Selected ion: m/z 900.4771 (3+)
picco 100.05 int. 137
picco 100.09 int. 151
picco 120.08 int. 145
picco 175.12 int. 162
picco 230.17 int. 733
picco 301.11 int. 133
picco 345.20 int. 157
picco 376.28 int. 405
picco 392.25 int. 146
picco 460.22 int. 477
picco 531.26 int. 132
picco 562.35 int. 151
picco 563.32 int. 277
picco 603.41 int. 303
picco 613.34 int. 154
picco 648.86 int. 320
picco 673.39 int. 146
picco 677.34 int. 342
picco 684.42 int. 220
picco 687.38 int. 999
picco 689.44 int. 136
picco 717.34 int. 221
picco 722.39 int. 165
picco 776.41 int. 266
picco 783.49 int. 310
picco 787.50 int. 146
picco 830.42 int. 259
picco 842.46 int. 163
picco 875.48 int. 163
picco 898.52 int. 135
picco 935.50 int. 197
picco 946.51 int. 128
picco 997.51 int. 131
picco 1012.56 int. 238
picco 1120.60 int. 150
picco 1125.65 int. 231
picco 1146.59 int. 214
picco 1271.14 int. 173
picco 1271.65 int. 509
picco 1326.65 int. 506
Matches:
  [+229.1629]-DDAWIWK[+229.1629]PTMFQC[+57.0215]WK[+229.1629] [near certain]
Modifications: a TMT 6/10/11-plex tag on the N-terminus, a TMT 6/10/11-plex tag on K7, carbamidomethylation on C13 and a TMT 6/10/11-plex tag on K15; Elemental formula: C119[13C]12H190N25[15N]3O29S2; Calculated mass: 2698.4009 Da; Cleavages seen: 11 of 14; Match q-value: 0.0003; Species: Oceanidesulfovibrio marinus; Observed mass: 2698.409 Da
Identified fragments: 120.08 [F immonium], 230.17 [tag ion], 345.20 [b1], 376.28 [y1], 460.22 [b2], 531.26 [b3], 562.35 [y2], 687.38 [b7^2], 717.34 [b4], 722.39 [y3], 830.42 [b5], 842.46 [y9^2], 935.50 [y10^2], 997.51 [y5], 1120.60 [y13^2], 1326.65 [y8]

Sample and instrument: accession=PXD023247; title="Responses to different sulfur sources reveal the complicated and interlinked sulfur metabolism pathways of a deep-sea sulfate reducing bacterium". The sample is from Oceanidesulfovibrio marinus. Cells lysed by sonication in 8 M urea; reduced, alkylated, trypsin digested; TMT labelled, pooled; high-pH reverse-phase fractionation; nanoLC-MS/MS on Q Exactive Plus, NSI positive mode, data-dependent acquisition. Conditions of this sample: run type: fraction series; strain: CS1; material: cells. Cleaved with trypsin. Run on Q Exactive Plus, fragmented with HCD.